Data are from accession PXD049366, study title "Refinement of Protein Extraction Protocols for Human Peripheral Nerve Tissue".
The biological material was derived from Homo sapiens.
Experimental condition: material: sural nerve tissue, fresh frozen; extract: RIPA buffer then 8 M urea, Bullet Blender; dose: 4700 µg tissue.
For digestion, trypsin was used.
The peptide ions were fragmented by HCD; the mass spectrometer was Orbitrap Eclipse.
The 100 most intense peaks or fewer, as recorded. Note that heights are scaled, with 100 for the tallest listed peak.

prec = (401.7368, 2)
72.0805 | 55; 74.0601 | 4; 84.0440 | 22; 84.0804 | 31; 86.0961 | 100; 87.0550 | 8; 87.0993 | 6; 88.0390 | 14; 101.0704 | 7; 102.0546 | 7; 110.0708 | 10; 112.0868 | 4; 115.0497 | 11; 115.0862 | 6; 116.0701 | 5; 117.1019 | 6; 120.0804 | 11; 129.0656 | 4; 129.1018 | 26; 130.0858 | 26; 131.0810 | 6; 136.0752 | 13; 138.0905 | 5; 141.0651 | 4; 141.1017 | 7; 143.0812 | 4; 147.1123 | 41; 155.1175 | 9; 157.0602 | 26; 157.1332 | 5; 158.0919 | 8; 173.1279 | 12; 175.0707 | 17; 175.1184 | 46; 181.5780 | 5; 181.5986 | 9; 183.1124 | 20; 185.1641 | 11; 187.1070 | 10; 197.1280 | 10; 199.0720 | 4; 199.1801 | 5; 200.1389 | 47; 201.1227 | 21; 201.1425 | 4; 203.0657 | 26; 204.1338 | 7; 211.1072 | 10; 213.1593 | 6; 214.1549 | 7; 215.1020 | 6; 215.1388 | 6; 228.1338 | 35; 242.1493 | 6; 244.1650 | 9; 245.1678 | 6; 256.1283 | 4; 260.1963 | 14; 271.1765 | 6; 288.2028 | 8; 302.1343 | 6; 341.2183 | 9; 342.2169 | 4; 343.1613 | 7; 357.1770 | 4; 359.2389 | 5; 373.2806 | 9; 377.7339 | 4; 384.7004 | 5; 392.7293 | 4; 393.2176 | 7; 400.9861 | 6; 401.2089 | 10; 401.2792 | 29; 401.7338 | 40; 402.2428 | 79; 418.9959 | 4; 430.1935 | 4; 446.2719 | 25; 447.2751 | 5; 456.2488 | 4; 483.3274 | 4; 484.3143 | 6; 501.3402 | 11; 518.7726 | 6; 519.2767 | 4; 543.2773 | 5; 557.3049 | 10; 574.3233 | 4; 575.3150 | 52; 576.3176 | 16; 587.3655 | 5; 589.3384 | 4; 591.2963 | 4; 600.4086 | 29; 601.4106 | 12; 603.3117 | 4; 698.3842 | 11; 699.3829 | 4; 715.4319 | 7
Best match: SDVQLIK
Est. probability: 0.99
Not ruled out: -
PTMs: none; Chemical formula: C35H63N9O12; Calculated mass: 801.4596 Da; Error: -0.7 ppm; Neutral mass: 801.459 Da; Specificity: one end was not made by the enzyme
Fragment ions: 147.1123 is y1 +K; 260.1963 is y2 +I; 373.2806 is y3 +L; 501.3402 is y4 +Q; 600.4086 is y5 +V; 715.4319 is y6 +D; 203.0657 is b2 +SD; 302.1343 is b3 +V; 430.1935 is b4 +Q; 543.2773 is b5 +L; 129.1018 is y1-H2O; 130.0858 is y1-NH3; 483.3274 is y4-H2O; 484.3143 is y4-NH3; 175.0707 is a2; 392.7293 is precursor-H2O^2; 401.7338 is precursor^2; 341.2183 is internal VQL; 343.1613 is internal DVQ; 72.0805 is V immonium; 84.0440 is Q-NH3 immonium; 84.0804 is K-NH3 immonium; 86.0961 is L/I immonium; 88.0390 is D immonium; 101.0704 is Q immonium; 87.0993 is L/I immonium 13C; 601.4106 is y5 13C